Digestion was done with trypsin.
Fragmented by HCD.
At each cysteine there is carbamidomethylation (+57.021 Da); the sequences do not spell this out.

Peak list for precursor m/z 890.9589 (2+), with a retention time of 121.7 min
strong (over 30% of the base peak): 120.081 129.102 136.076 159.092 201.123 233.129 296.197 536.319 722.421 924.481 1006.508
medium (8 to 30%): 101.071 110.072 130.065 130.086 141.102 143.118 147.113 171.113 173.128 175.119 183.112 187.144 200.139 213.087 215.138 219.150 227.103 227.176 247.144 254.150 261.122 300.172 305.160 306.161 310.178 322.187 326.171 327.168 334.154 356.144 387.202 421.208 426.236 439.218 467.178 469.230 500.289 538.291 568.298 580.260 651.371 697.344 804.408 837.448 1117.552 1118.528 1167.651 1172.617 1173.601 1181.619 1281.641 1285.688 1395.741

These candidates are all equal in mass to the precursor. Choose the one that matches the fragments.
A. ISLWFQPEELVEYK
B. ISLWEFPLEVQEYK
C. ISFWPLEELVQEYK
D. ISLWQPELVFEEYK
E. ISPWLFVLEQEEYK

The answer is A.

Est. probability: 0.99
Fragment annotation: 147.113: y1; 310.178: y2; 439.218: y3; 538.291: y4; 651.371: y5; 1006.508: y8; 1281.641: y10; 201.123: b2; 500.289: b4; 129.102: y1-H2O; 130.086: y1-NH3; 421.208: y3-H2O; 1117.552: y9-NH3; 183.112: b2-H2O; 296.197: b3-H2O; 173.128: a2; 227.103: int(PE); 300.172: int(LW); 306.161: int(WF-CO); 334.154: int(WF); 356.144: int(PEE); 387.202: int(SLW); 469.230: int(PEEL); 568.298: int(PEELV); 697.344: int(PEELVE); 101.071: imm(Q); 120.081: imm(F); 136.076: imm(Y); 159.092: imm(W)